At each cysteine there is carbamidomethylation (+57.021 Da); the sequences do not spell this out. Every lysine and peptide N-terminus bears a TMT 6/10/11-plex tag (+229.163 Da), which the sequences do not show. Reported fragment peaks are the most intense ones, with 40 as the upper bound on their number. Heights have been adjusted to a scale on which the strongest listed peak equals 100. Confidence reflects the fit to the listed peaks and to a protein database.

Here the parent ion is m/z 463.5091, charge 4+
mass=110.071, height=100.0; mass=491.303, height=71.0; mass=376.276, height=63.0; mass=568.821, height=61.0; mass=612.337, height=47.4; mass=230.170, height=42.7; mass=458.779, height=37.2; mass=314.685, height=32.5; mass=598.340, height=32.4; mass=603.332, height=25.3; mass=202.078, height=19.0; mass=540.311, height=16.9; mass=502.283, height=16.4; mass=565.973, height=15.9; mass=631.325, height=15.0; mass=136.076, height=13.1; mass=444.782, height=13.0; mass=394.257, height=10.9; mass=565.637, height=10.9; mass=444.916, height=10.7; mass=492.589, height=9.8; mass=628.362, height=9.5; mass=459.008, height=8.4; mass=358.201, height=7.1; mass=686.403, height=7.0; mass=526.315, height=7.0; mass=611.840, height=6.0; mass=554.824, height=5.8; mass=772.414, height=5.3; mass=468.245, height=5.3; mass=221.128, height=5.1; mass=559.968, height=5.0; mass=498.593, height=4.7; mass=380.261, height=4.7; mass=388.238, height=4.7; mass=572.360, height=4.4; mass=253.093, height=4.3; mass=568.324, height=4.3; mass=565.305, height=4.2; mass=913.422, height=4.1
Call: KAEEYGSHDK (confidence 0.99)
Chemical formula: C73[13C]12H134N17[15N]3O25
Calculated monoisotopic mass: 1850.0143 Da
Mass error: -3.8 ppm
Explained intensity: 74%
Cleavages seen: 7 of 9
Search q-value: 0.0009
Observed mass: 1850.007 Da
Termini: one end was not made by the enzyme
Residues the ladder does not order: K1-E3
Peak assignments:
| m/z | ion |
|---|---|
| 110.071 | immonium H |
| 136.076 | immonium Y |
| 230.170 | whole tag |
| 253.093 | internal HD |
| 314.685 | y3^2+ |
| 358.201 | y4^2+ |
| 376.276 | y1 |
| 394.257 | b3^2+ |
| 458.779 | b4^2+ |
| 459.008 | p-H2O^4+ |
| 468.245 | y6^2+ |
| 491.303 | y2 |
| 492.589 | b9^3+ |
| 540.311 | b5^2+ |
| 568.821 | b6^2+ |
| 603.332 | b7-H2O^2+ |
| 612.337 | b7^2+ |
| 628.362 | y3 |
| 772.414 | y5 |

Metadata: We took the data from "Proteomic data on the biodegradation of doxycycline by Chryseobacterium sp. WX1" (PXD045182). Sample species: Chryseobacterium sp. P567. Sample details: strain: WX1; material: cells; time: 24 h; medium: doxycycline degradation medium. Digested with trypsin. The fragmentation method was HCD, and the measurements were made on Orbitrap Exploris 480.